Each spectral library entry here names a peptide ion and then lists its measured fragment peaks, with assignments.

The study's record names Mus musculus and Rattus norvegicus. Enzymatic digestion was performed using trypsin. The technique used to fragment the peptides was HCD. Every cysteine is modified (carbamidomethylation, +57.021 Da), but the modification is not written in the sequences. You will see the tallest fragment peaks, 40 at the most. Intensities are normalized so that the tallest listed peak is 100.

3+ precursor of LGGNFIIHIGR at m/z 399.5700
110.072|13 "Imm-H"
115.051|9 "int GG"
120.082|45 "Imm-F"
143.118|7 "a2+"
171.113|14 "b2+"
172.072|10 "int GN"
175.120|16 "y1+"
183.149|6
210.026|6
223.157|5 "int IH-CO"
229.094|35 "int GGN"
232.141|28 "y2+"
233.167|11 "int FI-CO"
234.125|11 "int NF-CO"
241.647|18 "y4++"
251.150|17 "int IH"
261.160|8 "int FI"
262.119|9 "int NF"
288.204|10
298.188|11 "y5++"
302.787|16
319.141|10 "int GNF"
331.141|8
345.226|30 "y3+"
348.168|23
354.731|7 "y6++"
364.235|9 "int IIH"
376.163|20 "int GGNF"
387.206|6
428.265|6 "y7++"
444.226|27
472.220|8 "b5-NH3+"
482.285|72 "y4+"
489.249|6 "b5+"
542.306|8 "y10++"
589.308|7
595.370|100 "y5+"
708.454|50 "y6+"
718.438|8
855.520|14 "y7+"
Estimated confidence: high, 99%

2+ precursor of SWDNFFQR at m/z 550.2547
110.072|7
115.051|25
120.082|22 "Imm-F"
129.103|6
130.066|17
132.081|37
136.076|7
147.113|3
159.093|20 "Imm-W"
170.060|7
175.120|25 "y1+"
187.088|42
201.124|6
226.120|4
229.098|5
230.078|7 "int DN"
246.125|78 "a2+"
268.142|3
274.120|27 "b2+"
285.088|6
286.151|8 "y2-NH3+"
302.115|4 "int WD"
302.782|8
303.179|9 "y2+"
367.712|6
376.717|5
377.147|6 "int DNF"
389.148|3 "b3+"
433.221|6 "y3-NH3+"
450.248|23 "y3+"
466.221|4
474.734|7
483.738|4
597.317|20 "y4+"
671.387|3
694.334|5 "y5-NH3+"
711.359|44 "y5+"
808.368|3
809.365|11 "y6-NH3+"
826.387|100 "y6+"
Estimated confidence: high, 99%